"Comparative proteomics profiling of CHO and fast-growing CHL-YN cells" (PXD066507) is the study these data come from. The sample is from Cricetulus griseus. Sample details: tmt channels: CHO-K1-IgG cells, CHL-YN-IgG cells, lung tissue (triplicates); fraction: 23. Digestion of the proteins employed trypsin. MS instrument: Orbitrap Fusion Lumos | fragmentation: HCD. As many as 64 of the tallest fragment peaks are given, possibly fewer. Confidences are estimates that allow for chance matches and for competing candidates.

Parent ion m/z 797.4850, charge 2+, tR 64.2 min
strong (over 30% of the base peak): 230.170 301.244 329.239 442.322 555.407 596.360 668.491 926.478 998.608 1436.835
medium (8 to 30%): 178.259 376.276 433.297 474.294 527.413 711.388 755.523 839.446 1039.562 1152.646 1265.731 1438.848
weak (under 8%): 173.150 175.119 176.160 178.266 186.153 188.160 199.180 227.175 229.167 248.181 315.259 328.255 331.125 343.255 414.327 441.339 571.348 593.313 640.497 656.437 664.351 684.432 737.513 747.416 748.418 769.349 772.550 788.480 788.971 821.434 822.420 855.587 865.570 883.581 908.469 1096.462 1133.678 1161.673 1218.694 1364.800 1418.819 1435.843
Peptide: [TMT6plex]-VLLLSQDYGK[TMT6plex]
Assignment confidence: secure
Runners-up: none found
Elemental formula: C68[13C]8H126N14[15N]2O20 | Calculated monoisotopic mass: 1592.9543 Da | Error: +0.7 ppm | Bonds covered: 9 of 9 | Precursor neutral mass: 1592.955 Da | Order taken from the database: none
Fragment ions: 230.170 = whole tag | 442.322 = b2 | 555.407 = b3 | 329.239 = b1 | 596.360 = y3 | 926.478 = y6 | 301.244 = a1 | 668.491 = b4 | 998.608 = b7 | 1039.562 = y7 | 433.297 = y2 | 1265.731 = y9 | 1152.646 = y8 | 711.388 = y4 | 376.276 = y1 | 839.446 = y5 | 755.523 = b5 | 527.413 = a3 | 822.420 = y5-NH3 | 414.327 = a2 | 1161.673 = b8 | 883.581 = b6 | 640.497 = a4 | 737.513 = b5-H2O | 227.175 = LL internal | 199.180 = LL-CO internal | 908.469 = y6-H2O | 331.125 = SQD internal | 788.480 = precursor-H2O++ | 865.570 = b6-H2O | 1218.694 = b9 | 788.971 = precursor-NH3++ | 1133.678 = a8 | 821.434 = y5-H2O | 855.587 = a6
Probable second peptide in the scan: [TMT6plex]-FTDASDDDVAMDEPSLQFR, 3+, precursor 796.70. Ions: 175.119 = y1 | 593.313 = b3 | 664.351 = b4 | 747.416 = y6 | 1096.462 = b8